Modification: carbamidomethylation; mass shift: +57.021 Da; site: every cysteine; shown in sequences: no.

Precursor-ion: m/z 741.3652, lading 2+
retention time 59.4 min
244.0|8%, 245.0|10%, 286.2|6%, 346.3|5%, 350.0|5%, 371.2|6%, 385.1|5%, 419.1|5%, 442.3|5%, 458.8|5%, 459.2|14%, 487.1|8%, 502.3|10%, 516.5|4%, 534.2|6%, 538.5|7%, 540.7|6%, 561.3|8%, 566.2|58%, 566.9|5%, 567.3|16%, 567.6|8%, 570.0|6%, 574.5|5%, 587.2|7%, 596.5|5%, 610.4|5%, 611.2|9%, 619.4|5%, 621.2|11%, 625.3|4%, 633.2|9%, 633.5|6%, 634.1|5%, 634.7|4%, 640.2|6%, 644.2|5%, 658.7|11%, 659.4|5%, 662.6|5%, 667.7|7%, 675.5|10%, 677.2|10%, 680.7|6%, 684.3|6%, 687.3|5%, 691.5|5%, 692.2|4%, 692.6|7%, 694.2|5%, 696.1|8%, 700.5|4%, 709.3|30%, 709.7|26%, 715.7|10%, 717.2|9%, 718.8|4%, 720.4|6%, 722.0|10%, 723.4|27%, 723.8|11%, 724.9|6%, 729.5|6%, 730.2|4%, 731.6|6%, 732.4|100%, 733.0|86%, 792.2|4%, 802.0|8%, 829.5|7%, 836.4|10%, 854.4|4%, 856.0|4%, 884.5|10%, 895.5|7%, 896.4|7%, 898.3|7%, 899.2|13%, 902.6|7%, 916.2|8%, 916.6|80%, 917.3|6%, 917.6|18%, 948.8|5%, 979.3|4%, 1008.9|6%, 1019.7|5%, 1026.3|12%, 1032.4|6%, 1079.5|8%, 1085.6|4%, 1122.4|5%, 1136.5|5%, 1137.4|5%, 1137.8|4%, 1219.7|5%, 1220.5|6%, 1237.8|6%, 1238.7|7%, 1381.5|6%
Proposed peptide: M[Oxidation]PTGYPSVTLQGSK
Chance of being right: 98%
Elemental formula: C64H104N16O22S | Monoisotopic mass: 1480.7232 Da | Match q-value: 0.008 | Protein: Uncharacterized protein (AB1Y20_011608, A0AB34IHX1) | Species: Prymnesium parvum
Annotated peaks: y4 = 419.1, y6 = 633.2, y9 = 916.6, y9++ = 459.2, y10 = 1079.5, y11 = 1136.5, b2 = 245.0, b3 = 346.3, b5 = 566.2, y12-H2O = 1219.7, b4-H2O = 385.1

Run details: In terms of species, the sample is from Prymnesium parvum. Sample details: strain: 12B1; material: lyophilized cell pellet; extract: tryptic peptides (urea/SDS lysate). The proteins were cleaved with trypsin. Tandem mass spectra were obtained on Orbitrap Fusion by means of CID fragmentation. MS2 resolution: low (0.5 m/z tolerance).